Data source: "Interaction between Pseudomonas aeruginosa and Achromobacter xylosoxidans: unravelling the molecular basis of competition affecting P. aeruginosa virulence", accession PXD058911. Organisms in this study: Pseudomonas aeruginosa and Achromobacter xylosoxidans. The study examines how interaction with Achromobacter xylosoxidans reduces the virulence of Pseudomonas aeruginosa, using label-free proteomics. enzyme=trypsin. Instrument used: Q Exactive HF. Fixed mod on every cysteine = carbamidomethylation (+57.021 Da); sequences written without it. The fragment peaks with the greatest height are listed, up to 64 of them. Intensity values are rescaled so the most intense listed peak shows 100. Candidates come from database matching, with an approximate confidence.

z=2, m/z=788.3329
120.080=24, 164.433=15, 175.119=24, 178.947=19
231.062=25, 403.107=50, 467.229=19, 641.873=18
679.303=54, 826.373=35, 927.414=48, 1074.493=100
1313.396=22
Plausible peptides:
1. DDDGVFTFPDYER (very strong, 99%)
PTMs: none
Chemical formula: C70H94N16O26
Error: -0.8 ppm
Share of listed intensity explained: 84%
Bond coverage: 8 of 12
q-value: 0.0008
Measured neutral mass: 1574.651 Da
Order not shown by the fragments: D3-G4, P9-D10, Y11-E12
Explained peaks:
120.080=24 (imm. F), 164.433=15 (?), 175.119=24 (y1), 178.947=19 (?)
231.062=25 (b2), 403.107=50 (b4), 467.229=19 (y3), 641.873=18 (?)
679.303=54 (y5), 826.373=35 (y6), 927.414=48 (y7), 1074.493=100 (y8)
1313.396=22 (?)